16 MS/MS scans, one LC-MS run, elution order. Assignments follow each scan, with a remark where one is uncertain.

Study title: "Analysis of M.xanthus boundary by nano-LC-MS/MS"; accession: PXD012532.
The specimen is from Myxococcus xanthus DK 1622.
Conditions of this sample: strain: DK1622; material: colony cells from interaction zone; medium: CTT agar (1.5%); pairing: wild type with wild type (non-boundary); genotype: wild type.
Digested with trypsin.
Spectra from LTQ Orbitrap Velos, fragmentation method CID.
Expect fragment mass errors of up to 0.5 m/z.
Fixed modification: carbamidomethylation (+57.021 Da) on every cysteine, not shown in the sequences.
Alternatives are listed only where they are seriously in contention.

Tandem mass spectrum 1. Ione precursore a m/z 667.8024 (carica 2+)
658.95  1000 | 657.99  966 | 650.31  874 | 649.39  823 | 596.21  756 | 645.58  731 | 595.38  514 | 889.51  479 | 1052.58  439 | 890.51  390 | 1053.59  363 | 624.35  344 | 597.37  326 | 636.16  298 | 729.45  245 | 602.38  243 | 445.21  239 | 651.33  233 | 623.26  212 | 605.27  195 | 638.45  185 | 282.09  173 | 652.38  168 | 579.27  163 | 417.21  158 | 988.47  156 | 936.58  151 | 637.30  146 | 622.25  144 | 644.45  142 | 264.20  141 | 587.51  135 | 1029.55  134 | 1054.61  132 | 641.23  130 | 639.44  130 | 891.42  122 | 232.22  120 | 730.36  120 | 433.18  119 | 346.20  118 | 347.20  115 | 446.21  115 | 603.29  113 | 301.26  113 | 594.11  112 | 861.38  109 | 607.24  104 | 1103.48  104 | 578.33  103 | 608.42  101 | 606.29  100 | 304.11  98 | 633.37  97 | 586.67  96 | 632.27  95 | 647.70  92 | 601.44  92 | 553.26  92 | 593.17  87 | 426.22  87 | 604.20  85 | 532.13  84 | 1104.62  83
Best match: SGHYCGNLVN[Deamidated]GR
Estimated confidence: 0.98
Chemical formula: C54H83N19O19S
Calculated mass: 1333.5833 Da
Error: +5.2 ppm
Share of listed intensity explained: 35%
Bonds covered: 8 of 11
Taxon: Myxococcus xanthus
Fragment matches: precursor-H2O^2+ (658.95), y10^2+ (596.21), b8 (889.51), y8 (890.51), y9 (1053.59), y11^2+ (624.35), b4 (445.21), b5 (605.27), b3 (282.09), a4 (417.21), b9 (988.47), b3-H2O (264.20), y9 M+1 (1054.61), y8 M+1 (891.42), y2 (232.22), y3 (347.20), b10 (1103.48), b5 M+1 (606.29), b10 M+1 (1104.62)

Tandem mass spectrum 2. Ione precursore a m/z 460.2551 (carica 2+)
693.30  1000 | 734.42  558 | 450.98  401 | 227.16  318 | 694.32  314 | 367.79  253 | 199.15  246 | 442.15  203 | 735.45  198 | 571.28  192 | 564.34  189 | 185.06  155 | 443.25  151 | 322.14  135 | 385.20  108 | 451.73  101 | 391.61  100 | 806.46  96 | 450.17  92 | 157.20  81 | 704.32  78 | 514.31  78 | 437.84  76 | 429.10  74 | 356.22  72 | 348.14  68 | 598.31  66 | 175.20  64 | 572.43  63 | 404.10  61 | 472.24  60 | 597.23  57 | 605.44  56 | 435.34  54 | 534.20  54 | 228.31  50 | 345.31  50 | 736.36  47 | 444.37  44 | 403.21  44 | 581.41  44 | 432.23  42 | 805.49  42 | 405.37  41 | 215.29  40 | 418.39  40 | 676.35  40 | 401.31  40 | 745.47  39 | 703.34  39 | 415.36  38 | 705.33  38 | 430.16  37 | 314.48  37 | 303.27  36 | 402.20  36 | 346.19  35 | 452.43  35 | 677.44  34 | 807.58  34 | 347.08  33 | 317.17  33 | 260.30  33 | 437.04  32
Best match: LLENQFR
Estimated confidence: 0.99
Chemical formula: C41H66N12O12
Calculated mass: 918.4923 Da
Error: +3.6 ppm
Share of listed intensity explained: 45%
Bonds covered: 6 of 6
Taxon: Myxococcus xanthus
Fragment matches: y5 (693.30), precursor-H2O^2+ (450.98), b2 (227.16), y5 M+1 (694.32), a2 (199.15), y4 (564.34), y2 (322.14), y6 (806.46), y3 (450.17), b3 (356.22), b5 (598.31), y1 (175.20), y3-H2O (432.23), y5-NH3 (676.35), b6 (745.47), y6 M+1 (807.58)

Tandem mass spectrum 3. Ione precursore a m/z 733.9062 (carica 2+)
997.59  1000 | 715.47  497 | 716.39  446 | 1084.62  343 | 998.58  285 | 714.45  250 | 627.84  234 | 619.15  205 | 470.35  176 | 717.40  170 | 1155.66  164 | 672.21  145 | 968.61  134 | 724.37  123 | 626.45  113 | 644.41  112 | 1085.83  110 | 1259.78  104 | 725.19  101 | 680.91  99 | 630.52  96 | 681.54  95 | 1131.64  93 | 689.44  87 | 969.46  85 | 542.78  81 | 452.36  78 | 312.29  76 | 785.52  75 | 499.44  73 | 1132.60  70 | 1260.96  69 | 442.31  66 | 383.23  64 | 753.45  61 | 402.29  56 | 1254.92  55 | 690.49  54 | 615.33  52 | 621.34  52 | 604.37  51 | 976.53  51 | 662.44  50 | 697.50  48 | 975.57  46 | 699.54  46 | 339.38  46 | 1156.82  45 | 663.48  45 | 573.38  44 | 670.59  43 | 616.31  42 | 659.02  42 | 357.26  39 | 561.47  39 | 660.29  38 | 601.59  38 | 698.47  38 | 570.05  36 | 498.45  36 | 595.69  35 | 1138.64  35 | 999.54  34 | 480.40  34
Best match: VIVASPDAPTNGLGR
Estimated confidence: 0.99
Chemical formula: C63H107N19O21
Calculated mass: 1465.7889 Da
Error: +6.1 ppm
Share of listed intensity explained: 42%
Bonds covered: 7 of 14
Taxon: Myxococcus xanthus
Fragment matches: y10 (997.59), y11 (1084.62), y10 M+1 (998.58), y7 (714.45), y13^2+ (627.84), b5 (470.35), y12 (1155.66), y11^2+ (542.78), b5-H2O (452.36), b3 (312.29), y8 (785.52), b4 (383.23), b8 (753.45), y4 (402.29), y7-NH3 (697.50), y12 M+1 (1156.82), y12-NH3 (1138.64)

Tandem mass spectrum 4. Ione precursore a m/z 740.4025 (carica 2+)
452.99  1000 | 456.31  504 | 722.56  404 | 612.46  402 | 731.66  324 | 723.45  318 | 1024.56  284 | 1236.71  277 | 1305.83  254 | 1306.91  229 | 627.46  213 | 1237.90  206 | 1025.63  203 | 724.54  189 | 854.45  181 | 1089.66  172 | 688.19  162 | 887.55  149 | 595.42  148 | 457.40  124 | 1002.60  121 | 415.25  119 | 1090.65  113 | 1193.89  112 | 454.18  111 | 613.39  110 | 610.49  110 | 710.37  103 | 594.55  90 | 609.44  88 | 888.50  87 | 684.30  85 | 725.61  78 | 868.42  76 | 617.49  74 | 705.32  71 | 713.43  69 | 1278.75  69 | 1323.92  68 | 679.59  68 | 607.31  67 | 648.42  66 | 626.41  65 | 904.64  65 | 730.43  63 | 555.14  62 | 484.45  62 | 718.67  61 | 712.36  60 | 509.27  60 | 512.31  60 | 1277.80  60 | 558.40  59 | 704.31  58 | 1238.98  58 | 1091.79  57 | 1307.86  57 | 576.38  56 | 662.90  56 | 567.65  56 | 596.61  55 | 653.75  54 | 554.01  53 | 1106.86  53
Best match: LIFSDYERPAIR
Estimated confidence: 0.99
Chemical formula: C68H106N18O19
Calculated mass: 1478.7882 Da
Error: +1.5 ppm
Share of listed intensity explained: 61%
Bonds covered: 7 of 11
Taxon: Myxococcus xanthus
Fragment matches: y7^2+ (452.99), y4 (456.31), y5 (612.46), precursor-H2O^2+ (731.66), b8 (1024.56), y10-NH3 (1236.71), b11 (1305.83), b11 M+1 (1306.91), y10^2+ (627.46), y10-NH3 M+1 (1237.90), b8 M+1 (1025.63), y9-NH3 (1089.66), y7-NH3 (887.55), y5-NH3 (595.42), y4 M+1 (457.40), y8-NH3 (1002.60), y9-NH3 M+1 (1090.65), y5 M+1 (613.39), y5-H2O (594.55), y7-NH3 M+1 (888.50), y11^2+ (684.30), b7 (868.42), y7 (904.64), a11 (1277.80), b5-H2O (558.40), b5 (576.38), y5-NH3 M+1 (596.61), y9^2+ (554.01)

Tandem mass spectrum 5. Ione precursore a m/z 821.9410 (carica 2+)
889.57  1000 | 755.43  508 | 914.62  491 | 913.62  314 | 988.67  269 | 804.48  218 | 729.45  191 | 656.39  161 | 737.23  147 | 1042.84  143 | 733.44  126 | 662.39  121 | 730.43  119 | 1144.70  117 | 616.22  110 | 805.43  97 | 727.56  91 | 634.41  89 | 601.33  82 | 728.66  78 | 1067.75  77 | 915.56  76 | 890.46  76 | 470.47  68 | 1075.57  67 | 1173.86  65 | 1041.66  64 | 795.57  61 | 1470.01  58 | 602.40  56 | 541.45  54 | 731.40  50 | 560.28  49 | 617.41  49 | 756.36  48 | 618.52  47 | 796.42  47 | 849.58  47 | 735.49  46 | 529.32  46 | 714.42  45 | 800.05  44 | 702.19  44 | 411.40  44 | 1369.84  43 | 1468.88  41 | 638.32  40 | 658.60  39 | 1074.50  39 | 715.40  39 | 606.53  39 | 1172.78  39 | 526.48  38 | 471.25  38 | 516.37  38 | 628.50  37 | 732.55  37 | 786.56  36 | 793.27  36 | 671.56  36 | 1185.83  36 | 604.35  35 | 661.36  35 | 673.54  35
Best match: LLDQGMAGDNIGALVR
Estimated confidence: 0.35
Fragment matches: y9 (914.62), b7 (729.45), y9 M+1 (915.56), b4 (470.47), y12 (1173.86), b14 (1369.84), b15 (1468.88), b6 (658.60), y6 (628.50), b8 (786.56), b12 (1185.83)

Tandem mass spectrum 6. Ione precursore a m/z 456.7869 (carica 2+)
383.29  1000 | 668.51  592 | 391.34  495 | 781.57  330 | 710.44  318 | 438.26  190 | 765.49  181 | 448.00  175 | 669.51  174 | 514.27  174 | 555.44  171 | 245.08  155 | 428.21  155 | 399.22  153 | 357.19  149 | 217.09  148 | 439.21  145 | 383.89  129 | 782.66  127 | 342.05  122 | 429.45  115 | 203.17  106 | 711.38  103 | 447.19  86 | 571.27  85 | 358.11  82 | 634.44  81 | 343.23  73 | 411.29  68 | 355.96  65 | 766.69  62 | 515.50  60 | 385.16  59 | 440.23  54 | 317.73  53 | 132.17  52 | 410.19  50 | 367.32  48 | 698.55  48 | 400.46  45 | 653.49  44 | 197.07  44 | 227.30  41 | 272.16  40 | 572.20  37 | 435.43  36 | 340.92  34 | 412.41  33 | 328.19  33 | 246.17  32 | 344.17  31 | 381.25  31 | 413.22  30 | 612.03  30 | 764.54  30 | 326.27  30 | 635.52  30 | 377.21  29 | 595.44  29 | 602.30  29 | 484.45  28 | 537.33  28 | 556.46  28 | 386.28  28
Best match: FPLRPVAL
Estimated confidence: 0.99
Chemical formula: C45H73N11O9
Calculated mass: 911.5593 Da
Error: -0.0 ppm
Share of listed intensity explained: 63%
Bonds covered: 6 of 7
Taxon: Myxococcus xanthus
Fragment matches: y7^2+ (383.29), y6 (668.51), b7^2+ (391.34), b7 (781.57), b6 (710.44), y7 (765.49), precursor-H2O^2+ (448.00), y6 M+1 (669.51), b4 (514.27), y5 (555.44), b2 (245.08), y4 (399.22), a2 (217.09), b7 M+1 (782.66), y2 (203.17), b6 M+1 (711.38), y7 M+1 (766.69), y1 (132.17), b7-NH3 (764.54), y5 M+1 (556.46)

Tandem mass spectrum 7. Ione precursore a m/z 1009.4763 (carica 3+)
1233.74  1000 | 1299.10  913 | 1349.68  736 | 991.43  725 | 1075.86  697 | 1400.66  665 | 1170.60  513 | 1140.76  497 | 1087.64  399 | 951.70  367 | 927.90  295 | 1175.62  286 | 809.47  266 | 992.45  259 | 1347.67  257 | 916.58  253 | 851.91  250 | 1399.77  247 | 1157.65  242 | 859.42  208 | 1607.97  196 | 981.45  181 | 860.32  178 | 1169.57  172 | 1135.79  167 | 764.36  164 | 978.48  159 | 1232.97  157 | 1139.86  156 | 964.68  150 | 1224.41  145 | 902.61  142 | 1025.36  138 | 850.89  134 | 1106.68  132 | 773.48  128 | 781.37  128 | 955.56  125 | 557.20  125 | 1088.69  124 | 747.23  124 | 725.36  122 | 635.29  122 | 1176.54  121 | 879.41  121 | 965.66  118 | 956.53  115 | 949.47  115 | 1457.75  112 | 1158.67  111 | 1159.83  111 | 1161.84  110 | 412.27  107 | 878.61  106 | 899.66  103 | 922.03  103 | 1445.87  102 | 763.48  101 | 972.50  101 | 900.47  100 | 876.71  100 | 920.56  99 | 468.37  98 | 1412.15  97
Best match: LNTTMDAETFAEGAETQ[Deamidated]KPLIETEETR
Estimated confidence: 0.90
Chemical formula: C127H204N32O51S
Calculated mass: 3025.4074 Da
Error: -0.1 ppm
Share of listed intensity explained: 44%
Bonds covered: 12 of 26
Taxon: Myxococcus xanthus
Fragment matches: y22^2+ (1233.74), y23^2+ (1299.10), y24^2+ (1349.68), b20^2+ or y19^2+ (1075.86), y20^2+ (1140.76), y9 (1087.64), y17^2+ (951.70), y16^2+ (916.58), y15^2+ (851.91), y7-H2O or b8-NH3 (859.42), y6 (764.36), y18^2+ (1025.36), y9 M+1 (1088.69), b7 or y6-NH3 (747.23), y5 (635.29), a9 (949.47), b4-H2O (412.27), y12 (1445.87), y8-H2O (972.50)

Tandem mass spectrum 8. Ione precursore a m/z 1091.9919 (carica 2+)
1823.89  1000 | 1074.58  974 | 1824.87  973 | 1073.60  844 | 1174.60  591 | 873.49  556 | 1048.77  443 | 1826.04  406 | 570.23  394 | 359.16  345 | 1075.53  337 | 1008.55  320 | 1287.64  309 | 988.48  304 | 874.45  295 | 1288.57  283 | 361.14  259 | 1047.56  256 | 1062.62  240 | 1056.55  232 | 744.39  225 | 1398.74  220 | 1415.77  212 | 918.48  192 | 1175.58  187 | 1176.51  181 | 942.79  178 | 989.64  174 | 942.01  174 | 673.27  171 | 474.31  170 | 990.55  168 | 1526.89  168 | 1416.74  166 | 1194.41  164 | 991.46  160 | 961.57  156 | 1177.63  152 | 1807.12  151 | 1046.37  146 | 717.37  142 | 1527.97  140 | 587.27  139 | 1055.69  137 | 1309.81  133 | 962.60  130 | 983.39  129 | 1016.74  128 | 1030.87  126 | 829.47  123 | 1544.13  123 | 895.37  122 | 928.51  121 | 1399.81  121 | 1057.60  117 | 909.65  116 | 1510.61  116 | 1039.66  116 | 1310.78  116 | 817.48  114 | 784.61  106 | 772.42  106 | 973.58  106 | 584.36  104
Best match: SMEQYQQLWDEAAKDPDK as its M+1 isotope
Estimated confidence: 0.99
Chemical formula: C94H140N24O34S
Calculated mass: 2180.9684 Da
Share of listed intensity explained: 44%
Bonds covered: 10 of 17
Taxon: Myxococcus xanthus
Fragment matches: b15 (1823.89), b15 M+1 (1824.87), y10 (1174.60), y8 (873.49), y3 (359.16), b8 (1008.55), y11 (1287.64), y9 (988.48), y8 M+1 (874.45), y11 M+1 (1288.57), y7 (744.39), y12-NH3 (1398.74), y12 (1415.77), y10 M+1 (1175.58), y9 M+1 (989.64), y6 (673.27), y4 (474.31), y12 M+1 (1416.74), b7 (895.37), y12-NH3 M+1 (1399.81), y13^2+ (772.42), y5-H2O (584.36)

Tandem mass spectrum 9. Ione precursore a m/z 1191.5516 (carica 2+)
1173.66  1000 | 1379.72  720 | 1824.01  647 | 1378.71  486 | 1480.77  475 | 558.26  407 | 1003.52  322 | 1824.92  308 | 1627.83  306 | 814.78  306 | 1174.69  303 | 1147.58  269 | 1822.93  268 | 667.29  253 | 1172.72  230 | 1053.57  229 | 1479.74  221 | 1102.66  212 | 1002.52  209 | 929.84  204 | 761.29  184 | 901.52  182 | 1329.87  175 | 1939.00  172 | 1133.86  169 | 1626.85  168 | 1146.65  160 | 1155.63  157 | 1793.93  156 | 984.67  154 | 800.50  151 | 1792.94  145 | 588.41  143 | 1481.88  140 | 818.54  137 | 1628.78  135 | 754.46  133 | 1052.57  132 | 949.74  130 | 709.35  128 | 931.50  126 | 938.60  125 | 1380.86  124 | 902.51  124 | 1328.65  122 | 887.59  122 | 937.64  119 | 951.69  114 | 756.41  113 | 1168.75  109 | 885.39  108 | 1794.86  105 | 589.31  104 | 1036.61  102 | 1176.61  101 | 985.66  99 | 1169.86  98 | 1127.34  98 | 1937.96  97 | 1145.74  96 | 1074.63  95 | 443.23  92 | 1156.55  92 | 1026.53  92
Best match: DAQKDPVFTPN[Deamidated]DDAYDWLAAK as its M+1 isotope
Estimated confidence: 0.60
Not ruled out: DAQKDPVFTPNDDAYDWLAAK as its M+2 isotope (prob. 0.25)
The 1 Da shift has two readings: isotope or deamidation.
Taxon: Myxococcus xanthus
Fragment matches (best match): y12 (1379.72), y16 (1824.01), y13 (1480.77), b5 (558.26), y16 M+1 (1824.92), y14 (1627.83), y14^2+ (814.78), b9 (1002.52), b8 (901.52), y17 (1939.00), y20^2+ (1133.86), b9-H2O (984.67), y5 (588.41), y13 M+1 (1481.88), y14 M+1 (1628.78), b7 (754.46), y9 (1052.57), y12 M+1 (1380.86), b8 M+1 (902.51), y8 (937.64), b4 (443.23)

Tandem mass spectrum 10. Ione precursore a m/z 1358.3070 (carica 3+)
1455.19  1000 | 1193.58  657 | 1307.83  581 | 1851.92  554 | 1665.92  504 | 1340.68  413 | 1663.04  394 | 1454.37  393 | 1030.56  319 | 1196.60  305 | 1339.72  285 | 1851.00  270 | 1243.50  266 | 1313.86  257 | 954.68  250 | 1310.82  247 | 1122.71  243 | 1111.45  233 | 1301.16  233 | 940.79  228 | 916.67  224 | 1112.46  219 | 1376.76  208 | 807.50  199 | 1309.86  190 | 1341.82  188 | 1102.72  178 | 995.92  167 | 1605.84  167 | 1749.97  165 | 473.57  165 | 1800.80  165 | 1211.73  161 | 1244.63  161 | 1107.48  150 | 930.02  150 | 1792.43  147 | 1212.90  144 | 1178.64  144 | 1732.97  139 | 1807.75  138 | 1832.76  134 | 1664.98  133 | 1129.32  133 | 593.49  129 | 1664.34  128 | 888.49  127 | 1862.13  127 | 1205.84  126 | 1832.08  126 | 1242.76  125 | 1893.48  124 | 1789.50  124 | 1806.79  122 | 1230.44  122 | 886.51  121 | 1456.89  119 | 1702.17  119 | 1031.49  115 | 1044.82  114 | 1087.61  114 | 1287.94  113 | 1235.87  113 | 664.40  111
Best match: AADEVLAGQHDAEFPLSVWQTGSGTQTNMNTNEVLANR as its M+1 isotope
Estimated confidence: 0.45
Not ruled out: AADEVLAGQHDAEFPLSVWQ[Deamidated]TGSGTQTNMNTNEVLANR (prob. 0.30)
Fragment matches (best match): b13 (1307.83), y15 (1663.04), y9 (1030.56), y33^3+ or b23-H2O^2+ (1196.60), b26-H2O^2+ (1339.72), b18 (1851.00), y18^2+ (954.68), y36^3+ (1310.82), y20^2+ (1111.45), y8 (916.67), y12 (1376.76), y24^2+ (1309.86), y20-H2O^2+ (1102.72), y14 (1605.84), y16 (1749.97), y4 (473.57), b34^2+ (1800.80), b11 (1107.48), b12 (1178.64), y16-NH3 (1732.97), y17 M+1 (1807.75), b16 (1664.98), b23^2+ (1205.84), y17 (1806.79), y31^2+ (1702.17), y9 M+1 (1031.49)

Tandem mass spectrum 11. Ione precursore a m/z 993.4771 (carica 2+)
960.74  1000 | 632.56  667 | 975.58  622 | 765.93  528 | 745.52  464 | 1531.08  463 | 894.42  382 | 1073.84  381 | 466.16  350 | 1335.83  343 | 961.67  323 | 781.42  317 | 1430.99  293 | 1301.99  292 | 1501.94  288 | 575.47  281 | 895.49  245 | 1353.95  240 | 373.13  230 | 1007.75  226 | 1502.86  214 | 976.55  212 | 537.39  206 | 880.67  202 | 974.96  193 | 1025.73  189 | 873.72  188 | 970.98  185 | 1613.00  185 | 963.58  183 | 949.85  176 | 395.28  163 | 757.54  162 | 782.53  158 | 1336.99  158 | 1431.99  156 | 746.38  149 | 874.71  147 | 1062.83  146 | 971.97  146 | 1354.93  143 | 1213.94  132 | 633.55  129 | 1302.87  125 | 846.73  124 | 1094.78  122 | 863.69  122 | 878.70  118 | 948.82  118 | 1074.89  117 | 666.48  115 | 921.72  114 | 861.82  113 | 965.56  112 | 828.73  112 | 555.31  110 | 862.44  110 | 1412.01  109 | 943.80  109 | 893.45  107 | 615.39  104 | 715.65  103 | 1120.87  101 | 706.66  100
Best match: EPDAAAEDLLSQLGSDTPR as its M+1 isotope
Estimated confidence: 0.99
Chemical formula: C82H133N23O34
Calculated mass: 1983.9385 Da
Share of listed intensity explained: 49%
Bonds covered: 10 of 18
Taxon: Myxococcus xanthus
Fragment matches: y9 (960.74), y6 (632.56), y7 (745.52), y10 (1073.84), b13-H2O (1335.83), y9 M+1 (961.67), y13 (1430.99), y12 (1301.99), y14 (1501.94), y5 (575.47), b13 (1353.95), b10-H2O (1007.75), y14 M+1 (1502.86), b6-H2O or y10^2+ (537.39), b10 (1025.73), y8 (873.72), b16 (1613.00), b13-H2O M+1 (1336.99), y13 M+1 (1431.99), y7 M+1 (746.38), b13 M+1 (1354.93), y6 M+1 (633.55), y12 M+1 (1302.87), b11-H2O (1094.78), y10 M+1 (1074.89), b7-H2O (666.48)

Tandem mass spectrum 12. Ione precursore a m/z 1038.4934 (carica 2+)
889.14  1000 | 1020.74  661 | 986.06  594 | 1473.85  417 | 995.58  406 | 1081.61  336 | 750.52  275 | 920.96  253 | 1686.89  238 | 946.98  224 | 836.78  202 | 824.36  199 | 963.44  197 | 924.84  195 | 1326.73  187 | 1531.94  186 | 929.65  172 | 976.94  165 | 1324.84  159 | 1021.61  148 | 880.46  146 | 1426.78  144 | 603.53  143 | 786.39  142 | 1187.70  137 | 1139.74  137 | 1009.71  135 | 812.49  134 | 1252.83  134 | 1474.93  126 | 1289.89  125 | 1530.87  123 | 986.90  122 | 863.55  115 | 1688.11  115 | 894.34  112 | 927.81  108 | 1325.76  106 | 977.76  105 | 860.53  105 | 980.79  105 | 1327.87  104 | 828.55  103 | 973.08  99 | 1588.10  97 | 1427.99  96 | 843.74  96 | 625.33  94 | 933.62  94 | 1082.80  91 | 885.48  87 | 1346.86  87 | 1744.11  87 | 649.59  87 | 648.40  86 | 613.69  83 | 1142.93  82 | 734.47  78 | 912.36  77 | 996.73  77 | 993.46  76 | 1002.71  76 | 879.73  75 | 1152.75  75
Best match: AIDPNFEHAPSFFGGVGNLS
Estimated confidence: 0.99
Chemical formula: C95H134N24O29
Calculated mass: 2074.9749 Da
Error: -1.3 ppm
Share of listed intensity explained: 41%
Bonds covered: 9 of 19
Taxon: Myxococcus xanthus
Fragment matches: y17^2+ (889.14), b19^2+ (986.06), b13 (1473.85), b9 (995.58), y11 (1081.61), y8 (750.52), b16 (1686.89), b12 (1326.73), y7 (603.53), b13 M+1 (1474.93), y13 (1289.89), b14 (1530.87), b12 M+1 (1327.87), y11 M+1 (1082.80), b9 M+1 (996.73), y9-H2O (879.73), y12 (1152.75)

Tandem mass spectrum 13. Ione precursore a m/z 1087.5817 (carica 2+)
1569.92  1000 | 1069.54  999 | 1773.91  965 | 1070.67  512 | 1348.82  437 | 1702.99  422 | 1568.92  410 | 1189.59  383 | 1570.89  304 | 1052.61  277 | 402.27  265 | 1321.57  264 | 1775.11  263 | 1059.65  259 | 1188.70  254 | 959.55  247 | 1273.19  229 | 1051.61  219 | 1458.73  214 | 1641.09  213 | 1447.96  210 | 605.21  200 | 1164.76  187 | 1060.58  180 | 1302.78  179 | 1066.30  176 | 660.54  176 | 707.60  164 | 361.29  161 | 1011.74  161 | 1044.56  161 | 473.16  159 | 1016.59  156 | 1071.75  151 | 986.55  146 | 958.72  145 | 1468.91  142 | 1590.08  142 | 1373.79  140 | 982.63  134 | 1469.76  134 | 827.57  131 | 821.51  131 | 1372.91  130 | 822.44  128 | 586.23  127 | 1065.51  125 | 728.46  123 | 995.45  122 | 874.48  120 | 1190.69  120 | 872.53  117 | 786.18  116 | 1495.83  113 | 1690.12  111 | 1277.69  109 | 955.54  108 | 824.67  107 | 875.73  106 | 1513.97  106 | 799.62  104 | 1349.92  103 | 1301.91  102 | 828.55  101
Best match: LADAYAPVAIEGQDVSALLTR as its M+1 isotope
Estimated confidence: 0.85
Chemical formula: C96H157N25O32
Calculated mass: 2172.1426 Da
Share of listed intensity explained: 16%
Bonds covered: 7 of 20
Taxon: Myxococcus xanthus
Fragment matches: y15 (1568.92), y10 (1059.65), y11 (1188.70), b6 (605.21), y10 M+1 (1060.58), y6 (660.54), y13 M+1 (1373.79), y13 (1372.91), y8 (874.48), b9 (872.53), b15-H2O (1495.83), b15 (1513.97), y12 (1301.91)

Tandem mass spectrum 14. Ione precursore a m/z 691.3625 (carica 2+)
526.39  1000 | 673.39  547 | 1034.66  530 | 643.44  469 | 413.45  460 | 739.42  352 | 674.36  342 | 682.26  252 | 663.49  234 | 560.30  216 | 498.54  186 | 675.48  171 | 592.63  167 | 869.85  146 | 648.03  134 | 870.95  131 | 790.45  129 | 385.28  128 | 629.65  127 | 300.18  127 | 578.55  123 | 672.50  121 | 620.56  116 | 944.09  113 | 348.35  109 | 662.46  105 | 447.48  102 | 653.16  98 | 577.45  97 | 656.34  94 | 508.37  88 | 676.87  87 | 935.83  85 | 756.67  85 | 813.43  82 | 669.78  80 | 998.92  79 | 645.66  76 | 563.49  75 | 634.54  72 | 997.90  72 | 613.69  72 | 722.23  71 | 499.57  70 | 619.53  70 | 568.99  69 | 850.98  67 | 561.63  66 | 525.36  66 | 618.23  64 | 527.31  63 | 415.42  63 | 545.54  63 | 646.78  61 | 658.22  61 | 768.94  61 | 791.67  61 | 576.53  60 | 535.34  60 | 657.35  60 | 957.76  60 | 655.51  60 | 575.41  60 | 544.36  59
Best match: no reliable match

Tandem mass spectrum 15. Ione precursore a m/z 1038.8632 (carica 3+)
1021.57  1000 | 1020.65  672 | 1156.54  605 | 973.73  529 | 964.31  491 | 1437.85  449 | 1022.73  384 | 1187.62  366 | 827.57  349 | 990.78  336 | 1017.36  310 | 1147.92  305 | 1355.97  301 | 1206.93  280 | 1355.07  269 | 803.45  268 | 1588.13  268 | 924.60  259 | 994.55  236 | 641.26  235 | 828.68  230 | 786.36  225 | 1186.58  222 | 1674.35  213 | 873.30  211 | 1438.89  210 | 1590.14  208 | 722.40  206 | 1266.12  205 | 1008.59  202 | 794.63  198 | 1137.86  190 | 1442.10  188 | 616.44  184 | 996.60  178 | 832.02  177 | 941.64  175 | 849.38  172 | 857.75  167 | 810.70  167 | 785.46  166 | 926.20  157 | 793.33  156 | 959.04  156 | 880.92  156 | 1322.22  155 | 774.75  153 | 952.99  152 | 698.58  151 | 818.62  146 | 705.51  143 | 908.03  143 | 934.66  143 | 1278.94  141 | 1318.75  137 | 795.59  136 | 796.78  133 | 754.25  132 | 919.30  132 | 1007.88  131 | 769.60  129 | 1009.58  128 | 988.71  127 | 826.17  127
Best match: EFNQANVPALEAQ[Deamidated]LFSPAPVYPELEIAR
Estimated confidence: 0.25
Fragment matches: y21^2+ (1156.54), y7 (827.57), y8 (990.78), y21-H2O^2+ (1147.92), b7 (803.45), y7 M+1 (828.68), y10 (1186.58), y13 (1442.10), b7-H2O (785.46), b16^2+ (880.92)

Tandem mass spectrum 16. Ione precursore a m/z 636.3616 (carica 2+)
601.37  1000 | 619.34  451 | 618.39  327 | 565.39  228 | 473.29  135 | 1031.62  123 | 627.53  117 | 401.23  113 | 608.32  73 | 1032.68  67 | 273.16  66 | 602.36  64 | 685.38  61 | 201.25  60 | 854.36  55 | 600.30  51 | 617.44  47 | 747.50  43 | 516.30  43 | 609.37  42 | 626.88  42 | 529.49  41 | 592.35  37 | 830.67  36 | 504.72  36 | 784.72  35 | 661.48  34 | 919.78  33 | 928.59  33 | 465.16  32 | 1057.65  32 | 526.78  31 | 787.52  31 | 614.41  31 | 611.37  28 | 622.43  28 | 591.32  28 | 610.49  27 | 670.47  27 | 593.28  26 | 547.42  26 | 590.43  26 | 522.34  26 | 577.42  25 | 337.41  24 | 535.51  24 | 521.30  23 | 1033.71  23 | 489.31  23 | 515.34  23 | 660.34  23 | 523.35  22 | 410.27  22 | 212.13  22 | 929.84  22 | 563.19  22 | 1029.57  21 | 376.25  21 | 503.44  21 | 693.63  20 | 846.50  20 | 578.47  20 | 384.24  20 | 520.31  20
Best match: AAPLGFLEAVAGR
Estimated confidence: 0.45
Fragment matches: y11^2+ (565.39), y5 (473.29), precursor-H2O^2+ (627.53), b7 (670.47), b5 (410.27), a3 (212.13), y4-H2O (384.24)